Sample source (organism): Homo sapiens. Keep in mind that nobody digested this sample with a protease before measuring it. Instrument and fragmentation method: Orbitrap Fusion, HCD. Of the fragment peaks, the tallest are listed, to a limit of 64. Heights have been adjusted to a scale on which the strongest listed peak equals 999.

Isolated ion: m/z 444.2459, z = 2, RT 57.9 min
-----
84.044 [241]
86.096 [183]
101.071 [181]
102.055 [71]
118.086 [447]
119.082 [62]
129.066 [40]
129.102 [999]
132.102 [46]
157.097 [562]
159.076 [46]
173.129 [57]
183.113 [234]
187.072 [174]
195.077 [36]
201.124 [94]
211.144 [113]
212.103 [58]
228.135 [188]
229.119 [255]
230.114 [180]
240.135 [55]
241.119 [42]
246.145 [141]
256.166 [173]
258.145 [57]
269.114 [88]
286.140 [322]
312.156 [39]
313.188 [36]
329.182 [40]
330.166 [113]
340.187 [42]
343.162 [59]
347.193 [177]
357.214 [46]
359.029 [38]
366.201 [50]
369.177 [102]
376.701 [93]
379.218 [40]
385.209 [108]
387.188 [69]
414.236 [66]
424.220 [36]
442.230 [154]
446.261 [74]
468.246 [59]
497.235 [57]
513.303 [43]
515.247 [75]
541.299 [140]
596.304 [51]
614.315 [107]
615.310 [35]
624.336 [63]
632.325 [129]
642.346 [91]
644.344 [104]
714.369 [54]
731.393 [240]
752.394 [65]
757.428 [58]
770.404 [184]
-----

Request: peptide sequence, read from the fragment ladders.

Precursor m/z = 444.2459, charge = 2+, neutral mass = 886.477 Da.

y series (read from the C-terminus; start 19.018, water plus a proton):
y1 118.086: +99.068 = V
y2 246.145: +128.059 = Q
y3 347.193: +101.048 = T
y4 446.261: +99.068 = V
y? 632.325: +186.064 = a gap that may be W, or A + D, or E + G (this step gives no order)
y? 731.393: +99.068 = V
Whole peptide (MH+) minus the last y ion: 156.09 = a gap that may be R, or G + V (this step gives no order)

b series (read from the N-terminus; start 1.007, a proton):
b? 157.097: +156.090 = a gap that may be R, or G + V (this step gives no order)
b? 256.166: +99.069 = V
b? 313.188: +57.022 = G
b? 442.230: +129.042 = E
b? 541.299: +99.069 = V
b? 642.346: +101.047 = T
b? 770.404: +128.058 = Q
From: last b ion; to: whole peptide (MH+ - H2O); difference: 99.07 = V

From these steps alone: <gap 156.090>VGEVTQV.

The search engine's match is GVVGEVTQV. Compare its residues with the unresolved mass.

GV weighs 156.090, for the gap of 156.090.
Peptide mass: 886.476 Da (calculated).

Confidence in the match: very high
Assignments:
imm E-H2O	84.044
imm Q	101.071
imm E	102.055
y1	118.086
a2	129.102
b2	157.097
internal GE-CO	159.076
internal VT-CO	173.129
internal VT-H2O	183.113
internal GE	187.072
internal VT	201.124
internal TQ-H2O	212.103
y2-H2O	228.135
y2-NH3	229.119
internal TQ	230.114
y2	246.145
b3	256.166
internal VGE	286.140
b4	313.188
y3-H2O	329.182
y3-NH3	330.166
y3	347.193
internal VVGE	385.209
internal GEVT	387.188
a5	414.236
b5-H2O	424.220
b5	442.230
y4	446.261
a6	513.303
b6	541.299
y6-H2O	614.315
b7-H2O	624.336
y6	632.325
b7	642.346
y7-NH3	714.369
y7	731.393
b8-H2O	752.394
b8	770.404